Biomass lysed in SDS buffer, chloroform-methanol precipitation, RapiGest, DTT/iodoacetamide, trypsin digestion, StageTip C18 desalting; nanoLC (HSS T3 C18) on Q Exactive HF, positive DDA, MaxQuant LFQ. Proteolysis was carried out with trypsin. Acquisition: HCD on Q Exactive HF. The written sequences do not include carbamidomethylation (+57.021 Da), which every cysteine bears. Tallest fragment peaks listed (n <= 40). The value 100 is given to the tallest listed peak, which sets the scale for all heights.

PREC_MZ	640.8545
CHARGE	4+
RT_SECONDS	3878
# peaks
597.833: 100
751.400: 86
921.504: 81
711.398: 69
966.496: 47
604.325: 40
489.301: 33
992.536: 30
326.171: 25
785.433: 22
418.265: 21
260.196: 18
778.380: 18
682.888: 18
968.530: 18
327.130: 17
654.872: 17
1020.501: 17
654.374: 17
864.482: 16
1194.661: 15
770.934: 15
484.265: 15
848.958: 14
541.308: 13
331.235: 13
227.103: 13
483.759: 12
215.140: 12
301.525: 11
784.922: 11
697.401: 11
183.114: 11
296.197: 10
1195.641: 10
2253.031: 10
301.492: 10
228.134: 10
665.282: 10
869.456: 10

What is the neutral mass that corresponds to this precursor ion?
By the relation M = (m/z − 1.00728) × 4, M is 2559.389 Da.

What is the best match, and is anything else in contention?
* KTQRPEVAGLGGLGGFAGLFDASALK (0.99)

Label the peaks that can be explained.
y2 (260.196) | y3 (331.235) | y4 (418.265) | y5 (489.301) | y6 (604.325) | y7 (751.400) | y8 (864.482) | y9 (921.504) | y10 (992.536) | b9++ (484.265) | b12 (1194.661) | b12++ (597.833) | b13++ (654.374) | b14++ (682.888) | b15++ (711.398) | b16++ (784.922) | b18++ (848.958) | y21-H2O++ (966.496) | internal PE (227.103) | internal VAG (228.134) | internal PEV (326.171) | b13++ M+1 (654.872)

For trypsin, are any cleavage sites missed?
1 (after K1).